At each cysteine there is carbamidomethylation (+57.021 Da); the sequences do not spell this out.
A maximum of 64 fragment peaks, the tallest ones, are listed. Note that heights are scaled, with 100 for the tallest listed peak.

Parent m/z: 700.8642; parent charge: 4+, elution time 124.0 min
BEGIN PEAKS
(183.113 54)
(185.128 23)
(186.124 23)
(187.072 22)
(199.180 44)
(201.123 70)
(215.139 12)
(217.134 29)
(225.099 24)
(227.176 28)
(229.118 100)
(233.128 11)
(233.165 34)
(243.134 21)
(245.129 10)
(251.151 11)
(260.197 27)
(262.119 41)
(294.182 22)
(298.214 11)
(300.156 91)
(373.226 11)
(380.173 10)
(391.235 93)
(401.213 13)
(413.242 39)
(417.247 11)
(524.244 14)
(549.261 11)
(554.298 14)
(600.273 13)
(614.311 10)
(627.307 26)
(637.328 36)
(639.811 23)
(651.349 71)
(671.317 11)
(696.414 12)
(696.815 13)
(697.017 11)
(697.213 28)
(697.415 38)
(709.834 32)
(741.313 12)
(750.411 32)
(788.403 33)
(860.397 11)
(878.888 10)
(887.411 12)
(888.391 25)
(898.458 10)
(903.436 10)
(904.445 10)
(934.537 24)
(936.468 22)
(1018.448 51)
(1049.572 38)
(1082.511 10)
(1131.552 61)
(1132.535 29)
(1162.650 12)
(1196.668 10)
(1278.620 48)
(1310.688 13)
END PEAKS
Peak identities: 294.182 y2 +FK; 391.235 y3 +P; 554.298 y4 +Y; 651.349 y5 +P; 788.403 y6 +H; 903.436 y7 +D; 1131.552 y9 +LD; 1278.620 y10 +F; 639.811 y10 2+; 229.118 b2 +LD; 300.156 b3 +A; 413.242 b4 +L; 1049.572 b10; 1162.650 b11 +L; 373.226 y3-H2O; 201.123 a2; 185.128 internal-AL; 187.072 internal-DA; 199.180 internal-LL-CO; 215.139 internal-EL-CO; 217.134 internal-PF-CO; 225.099 internal-HS; 227.176 internal-LL; 243.134 internal-EL; 245.129 internal-PF; 251.151 internal-IH; 262.119 internal-FN; 298.214 internal-ALL; 904.445 y7 M+1
Best hit: LDALLIHSGELFNVFLDDHPYPFK (99%)
Calculated monoisotopic mass: 2799.4272 Da
Precursor error: +0.2 ppm
Cleavages seen: 13 of 23
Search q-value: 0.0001
Measured neutral mass: 2799.428 Da

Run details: Proteomics of empty E. coli prey bdelloplasts left after predation by a Bdellovibrio bacteriovorus mutant lacking the MIDAS adhesin gene bd0875. The aim was to show that predator proteins secreted during failed invasion remain in the dead prey. A single enriched sample was analysed. Conditions of this sample: organism: Escherichia coli prey with Bdellovibrio bacteriovorus predator; strain: B. bacteriovorus HD100 Δbd0875 on E. coli S17-1; material: empty bdelloplasts enriched by Percoll gradient; genotype: predator deletion of bd0875 (MIDAS adhesin). The peptides come from proteins digested with trypsin. Setup: Q Exactive, HCD.